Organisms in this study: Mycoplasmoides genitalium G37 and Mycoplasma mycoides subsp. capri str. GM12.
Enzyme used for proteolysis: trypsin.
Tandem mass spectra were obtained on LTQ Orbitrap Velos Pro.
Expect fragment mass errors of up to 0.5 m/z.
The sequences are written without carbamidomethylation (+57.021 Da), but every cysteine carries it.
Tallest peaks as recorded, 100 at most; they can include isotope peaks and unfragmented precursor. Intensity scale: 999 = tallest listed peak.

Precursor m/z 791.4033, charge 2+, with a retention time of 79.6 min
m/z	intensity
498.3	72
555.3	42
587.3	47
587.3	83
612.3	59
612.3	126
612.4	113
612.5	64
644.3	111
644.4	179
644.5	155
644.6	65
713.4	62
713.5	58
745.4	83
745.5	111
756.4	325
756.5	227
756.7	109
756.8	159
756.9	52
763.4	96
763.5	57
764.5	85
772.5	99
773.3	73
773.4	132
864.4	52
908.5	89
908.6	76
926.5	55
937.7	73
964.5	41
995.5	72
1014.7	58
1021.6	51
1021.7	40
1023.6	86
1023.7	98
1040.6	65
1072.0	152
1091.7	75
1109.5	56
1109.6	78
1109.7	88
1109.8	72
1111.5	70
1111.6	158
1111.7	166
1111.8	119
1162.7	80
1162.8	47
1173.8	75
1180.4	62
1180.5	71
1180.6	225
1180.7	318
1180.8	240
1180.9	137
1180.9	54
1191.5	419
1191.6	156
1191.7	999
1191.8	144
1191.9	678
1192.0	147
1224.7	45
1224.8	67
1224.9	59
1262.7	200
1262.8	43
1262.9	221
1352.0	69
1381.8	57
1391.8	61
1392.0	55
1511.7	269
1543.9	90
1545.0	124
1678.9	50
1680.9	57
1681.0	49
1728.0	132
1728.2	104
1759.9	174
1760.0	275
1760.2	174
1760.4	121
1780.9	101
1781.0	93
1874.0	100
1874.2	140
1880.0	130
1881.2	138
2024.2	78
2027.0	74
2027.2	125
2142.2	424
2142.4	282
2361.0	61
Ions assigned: 763.4 (y_7); 926.5 (y_8 +Y); 1040.6 (y_9 +N); 1111.7 (y_10 +A); 1224.8 (y_11 +I); 745.4 (y_7-H2O); 908.5 (y_8-H2O)
Proposed peptide: DEIIANYSLSSLEK
Estimated confidence: fair, 65%
Could also be: something else (speculative, 35%)